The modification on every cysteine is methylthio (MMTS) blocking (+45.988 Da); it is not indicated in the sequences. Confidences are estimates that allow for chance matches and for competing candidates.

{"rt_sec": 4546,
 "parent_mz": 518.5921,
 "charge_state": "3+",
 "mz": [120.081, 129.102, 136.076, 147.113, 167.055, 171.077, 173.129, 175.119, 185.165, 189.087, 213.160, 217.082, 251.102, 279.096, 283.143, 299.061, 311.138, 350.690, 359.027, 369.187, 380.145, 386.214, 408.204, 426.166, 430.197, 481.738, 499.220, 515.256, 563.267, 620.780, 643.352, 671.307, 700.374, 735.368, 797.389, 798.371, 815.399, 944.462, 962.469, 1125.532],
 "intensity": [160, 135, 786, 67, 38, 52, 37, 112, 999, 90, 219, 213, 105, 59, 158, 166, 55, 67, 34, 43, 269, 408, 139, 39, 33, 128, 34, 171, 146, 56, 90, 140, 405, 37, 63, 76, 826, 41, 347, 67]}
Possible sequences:
#1 TDYKDIEKNYHK (good)
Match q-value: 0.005; Taxon: Saccharomyces cerevisiae; Precursor neutral mass: 1552.754 Da; Stretches of unproven order: T1-D2, K4-H11
Fragment matches: 147.11 y1; 217.08 b2; 380.15 b3; 129.10 y1-H2O; 515.26 y8-NH3(2+); 189.09 a2; 136.08 immonium Y

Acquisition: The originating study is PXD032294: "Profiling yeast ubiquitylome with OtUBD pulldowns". This sample is of Saccharomyces cerevisiae origin. Conditions of this sample: material: whole cell lysate, affinity pulldown eluate; medium: YPD; time: mid-exponential phase. Digestion: trypsin. For these measurements the instrument was Q Exactive.